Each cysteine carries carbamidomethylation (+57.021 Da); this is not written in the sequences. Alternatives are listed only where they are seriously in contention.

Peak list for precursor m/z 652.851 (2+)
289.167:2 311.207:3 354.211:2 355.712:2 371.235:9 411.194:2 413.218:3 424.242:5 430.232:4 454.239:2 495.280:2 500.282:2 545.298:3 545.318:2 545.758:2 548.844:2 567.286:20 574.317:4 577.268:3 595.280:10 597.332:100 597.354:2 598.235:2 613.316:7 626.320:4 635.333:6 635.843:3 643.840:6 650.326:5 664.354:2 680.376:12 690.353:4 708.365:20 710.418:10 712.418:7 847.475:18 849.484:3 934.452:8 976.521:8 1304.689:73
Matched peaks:
* 354.211 = y3-NH3
* 355.712 = y6(2+)
* 371.235 = y3
* 424.242 = y7(2+)
* 500.282 = y4
* 545.298 = y9(2+)
* 567.286 = a6
* 577.268 = b6-H2O
* 595.280 = b6
* 597.332 = y5
* 643.840 = prec-H2O(2+)
* 690.353 = b7-H2O
* 708.365 = b7
* 710.418 = y6
* 847.475 = y7
* 934.452 = b9
* 976.521 = y8
* 1304.689 = prec
Best candidate: GTGLEHLPEPVR, near certain, 99%
Modifications: none
Formula: C57H93N17O18
Bonds covered: 7 of 11
Protein: Zona pellucida sperm-binding protein 3 (zp3d.2, A0A8C9Y464)
Protein positions: 78-89
Residues the ladder does not order: G1-G3, P10-R12

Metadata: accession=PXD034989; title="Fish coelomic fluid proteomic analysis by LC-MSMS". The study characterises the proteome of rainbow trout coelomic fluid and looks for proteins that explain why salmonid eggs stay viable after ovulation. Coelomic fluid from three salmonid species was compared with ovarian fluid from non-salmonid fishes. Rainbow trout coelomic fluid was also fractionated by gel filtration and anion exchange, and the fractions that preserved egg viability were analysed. Peptides were generated by digestion with trypsin. Spectra were acquired on timsTOF Pro.